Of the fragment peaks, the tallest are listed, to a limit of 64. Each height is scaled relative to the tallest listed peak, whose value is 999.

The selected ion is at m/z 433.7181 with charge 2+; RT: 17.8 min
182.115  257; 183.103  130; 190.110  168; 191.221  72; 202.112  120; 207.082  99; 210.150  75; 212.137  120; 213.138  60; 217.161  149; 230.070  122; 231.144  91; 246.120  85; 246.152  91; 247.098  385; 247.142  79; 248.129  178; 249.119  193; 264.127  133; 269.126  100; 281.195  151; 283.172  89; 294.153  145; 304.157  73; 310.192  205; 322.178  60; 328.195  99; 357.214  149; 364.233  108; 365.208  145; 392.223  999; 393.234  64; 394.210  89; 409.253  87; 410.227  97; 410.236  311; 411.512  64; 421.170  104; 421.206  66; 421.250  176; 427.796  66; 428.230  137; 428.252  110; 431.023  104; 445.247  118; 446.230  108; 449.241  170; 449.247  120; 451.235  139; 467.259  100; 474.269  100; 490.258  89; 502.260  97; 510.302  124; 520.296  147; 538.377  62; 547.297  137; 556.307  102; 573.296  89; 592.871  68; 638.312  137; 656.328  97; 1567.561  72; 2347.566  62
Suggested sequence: EVKAQYE - favoured
What each peak is:
- b3, 357.214
- b4-H2O, 410.236
- y3-H2O, 421.170
- b4, 428.252
- b5, 556.307
- y5, 638.312

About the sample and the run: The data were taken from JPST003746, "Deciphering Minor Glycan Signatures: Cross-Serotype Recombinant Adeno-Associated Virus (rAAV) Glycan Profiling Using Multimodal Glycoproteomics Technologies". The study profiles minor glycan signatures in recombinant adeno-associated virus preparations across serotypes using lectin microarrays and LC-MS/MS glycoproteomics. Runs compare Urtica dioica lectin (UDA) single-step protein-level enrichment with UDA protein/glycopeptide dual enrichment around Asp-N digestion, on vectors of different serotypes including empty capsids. The sample: organism: adeno-associated virus (recombinant vector); material: purified recombinant AAV vector preparation. The protease here was Asp-N. Spectra were acquired on timsTOF fleX MALDI-2.